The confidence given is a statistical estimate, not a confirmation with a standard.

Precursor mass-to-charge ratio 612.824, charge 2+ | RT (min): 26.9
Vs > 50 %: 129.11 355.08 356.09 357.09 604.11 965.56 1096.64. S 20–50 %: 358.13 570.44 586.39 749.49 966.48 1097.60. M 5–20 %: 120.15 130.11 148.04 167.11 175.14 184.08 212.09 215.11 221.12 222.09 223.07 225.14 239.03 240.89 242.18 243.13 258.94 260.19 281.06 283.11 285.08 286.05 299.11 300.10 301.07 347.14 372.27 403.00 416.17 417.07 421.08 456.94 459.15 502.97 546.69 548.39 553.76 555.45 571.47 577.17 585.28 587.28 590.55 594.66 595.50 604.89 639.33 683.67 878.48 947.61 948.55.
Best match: KMSEYGIQLR, near certain
Chemical formula: C53H89N15O16S; Share of listed intensity explained: 37%; Cleavages seen: 7 of 9; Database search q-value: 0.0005; From protein: Small ribosomal subunit protein uS4 (rpsD, B8I807); Organism: Ruminiclostridium cellulolyticum; Order not shown by the fragments: G6-I7, Q8-L9
Labelled peaks:
175.14,y1
416.17,y3
586.39,y5
749.49,y6
878.48,y7
965.56,y8
1096.64,y9
260.19,b2
347.14,b3
639.33,b5
947.61,y8-H2O
242.18,b2-H2O
243.13,b2-NH3
459.15,b4-NH3
604.11,parent-H2O^2+
966.48,y8 M+1
1097.60,y9 M+1

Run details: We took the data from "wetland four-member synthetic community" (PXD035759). A four-species synthetic wetland community (cellulolytic fermenter, sulfate reducer, hydrogenotrophic and acetoclastic methanogens) was grown on cellulose for 7 days, with or without daily sulfate addition, to study cross-feeding and the response to sulfate intrusion. Sample conditions: organism: Ruminiclostridium cellulolyticum + Desulfovibrio vulgaris + Methanospirillum hungatei + Methanosaeta concilii; strain: H10 + Hildenborough + JF-1 + GP6; material: cells (quad-culture cell pellet); medium: modified VM medium with 10 g/L cellulose. The proteins underwent trypsin digestion. How were the spectra acquired? On LTQ Orbitrap Elite, using HCD. Expect fragment mass errors of up to 0.5 m/z.